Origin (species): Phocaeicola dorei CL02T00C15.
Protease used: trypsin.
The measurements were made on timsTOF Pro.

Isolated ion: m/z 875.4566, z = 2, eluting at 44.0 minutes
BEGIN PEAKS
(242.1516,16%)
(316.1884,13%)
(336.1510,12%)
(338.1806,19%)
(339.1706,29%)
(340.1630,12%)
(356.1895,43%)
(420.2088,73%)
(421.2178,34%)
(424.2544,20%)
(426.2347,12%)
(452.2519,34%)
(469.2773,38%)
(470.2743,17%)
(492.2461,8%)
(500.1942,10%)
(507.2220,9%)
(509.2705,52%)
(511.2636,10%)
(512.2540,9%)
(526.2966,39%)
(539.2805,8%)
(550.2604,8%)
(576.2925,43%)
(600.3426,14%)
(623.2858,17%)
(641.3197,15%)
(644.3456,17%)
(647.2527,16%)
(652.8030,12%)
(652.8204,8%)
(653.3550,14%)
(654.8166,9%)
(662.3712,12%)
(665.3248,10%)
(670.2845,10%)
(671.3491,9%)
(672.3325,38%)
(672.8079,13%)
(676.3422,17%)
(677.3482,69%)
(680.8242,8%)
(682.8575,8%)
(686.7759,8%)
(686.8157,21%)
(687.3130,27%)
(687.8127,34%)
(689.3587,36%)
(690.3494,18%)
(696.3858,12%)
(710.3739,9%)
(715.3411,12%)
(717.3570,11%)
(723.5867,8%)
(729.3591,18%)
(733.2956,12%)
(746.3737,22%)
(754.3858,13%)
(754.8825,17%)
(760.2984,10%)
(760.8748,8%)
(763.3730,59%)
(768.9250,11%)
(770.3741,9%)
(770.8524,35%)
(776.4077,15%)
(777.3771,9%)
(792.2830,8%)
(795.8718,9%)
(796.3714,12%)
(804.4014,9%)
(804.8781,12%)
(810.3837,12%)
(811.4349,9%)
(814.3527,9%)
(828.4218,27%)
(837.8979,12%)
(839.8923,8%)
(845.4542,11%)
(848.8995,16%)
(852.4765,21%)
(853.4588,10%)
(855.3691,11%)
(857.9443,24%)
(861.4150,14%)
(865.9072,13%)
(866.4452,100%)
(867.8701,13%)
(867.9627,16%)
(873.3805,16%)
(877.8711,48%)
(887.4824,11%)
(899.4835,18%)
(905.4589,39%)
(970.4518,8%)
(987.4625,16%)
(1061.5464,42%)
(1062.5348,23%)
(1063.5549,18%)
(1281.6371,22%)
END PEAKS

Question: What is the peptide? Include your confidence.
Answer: QLNLGYGVEVTGVTDGK
Confidence: secure, 99%

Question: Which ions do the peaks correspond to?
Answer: b2 242.1516, b3-H2O 338.1806, b3-NH3 339.1706, b3 356.1895, y4 420.2088, b4-NH3 452.2519, b4 469.2773, b5-NH3 509.2705, b5 526.2966, y6 576.2925, y13++ 641.3197, b6-H2O 671.3491, b6-NH3 672.3325, y7 677.3482, b6 689.3587, b7-NH3 729.3591, b7 746.3737, y15++ 754.8825, y8 776.4077, y16++ 811.4349, b8-NH3 828.4218, b8 845.4542, parent-H2O++ 866.4452, y9 905.4589, y11 1061.5464, y13 1281.6371

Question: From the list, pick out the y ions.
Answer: y4, y6, y7, y8, y9, y11, y13, y15 and y16.

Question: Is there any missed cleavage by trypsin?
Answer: There are none.